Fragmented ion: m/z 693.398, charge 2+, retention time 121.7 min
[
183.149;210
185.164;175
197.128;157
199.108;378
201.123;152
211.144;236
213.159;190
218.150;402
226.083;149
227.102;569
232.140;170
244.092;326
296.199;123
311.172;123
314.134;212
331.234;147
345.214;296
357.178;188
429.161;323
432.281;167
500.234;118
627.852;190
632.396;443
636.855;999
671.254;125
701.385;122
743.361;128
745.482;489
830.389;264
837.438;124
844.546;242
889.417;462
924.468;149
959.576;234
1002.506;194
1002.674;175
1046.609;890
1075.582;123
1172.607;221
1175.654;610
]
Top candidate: LPESDVLTVTIAK, high
Modifications: none | Explained intensity: 67% | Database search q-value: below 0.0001 | Source protein: Biopolymer transporter ExbD (CT1585, Q8KC41) | Neutral mass: 1384.781 Da | Order not shown by the fragments: T8-V9, A12-K13
Annotation: 183.149 = a2, 185.164 = int(VL-CO), 199.108 = int(PE-CO), 201.123 = y2-NH3, 211.144 = b2, 213.159 = int(VL), 218.150 = y2, 227.102 = int(PE), 314.134 = int(PES), 331.234 = y3, 429.161 = int(PESD), 432.281 = y4, 627.852 = y12-H2O++, 632.396 = y6, 636.855 = y12++, 745.482 = y7, 837.438 = b8-H2O, 844.546 = y8, 959.576 = y9, 1046.609 = y10, 1175.654 = y11

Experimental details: The sample under study is from Chlorobaculum tepidum TLS. Digestion: trypsin. Fragmentation type: HCD.